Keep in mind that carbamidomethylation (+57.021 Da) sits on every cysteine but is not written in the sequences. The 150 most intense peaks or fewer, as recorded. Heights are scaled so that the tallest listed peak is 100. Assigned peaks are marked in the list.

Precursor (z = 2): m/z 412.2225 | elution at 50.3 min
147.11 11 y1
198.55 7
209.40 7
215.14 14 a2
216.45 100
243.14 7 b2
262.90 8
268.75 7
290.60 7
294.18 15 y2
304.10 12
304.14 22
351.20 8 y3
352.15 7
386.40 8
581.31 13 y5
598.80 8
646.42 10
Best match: LEVMGFK
Match confidence: 98%
PTMs: none
Calculated monoisotopic mass: 822.4310 Da
Precursor mass error: -0.6 ppm
Bond coverage: 4 of 6
Source protein: Conserved oligomeric Golgi complex subunit 2 (COG2, F1MQ89)
Location: 538-544
Protein's organism: Bos taurus
Neutral mass: 822.430 Da
Residues whose order the peaks leave open: L1-E2, V3-M4

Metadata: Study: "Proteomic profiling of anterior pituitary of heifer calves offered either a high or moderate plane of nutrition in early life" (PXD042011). Sample: Bos taurus. Sample details: material: anterior pituitary; time: 21 weeks of age. The protease used was trypsin. Peptides were fragmented with HCD and the spectra were recorded on Q Exactive HF.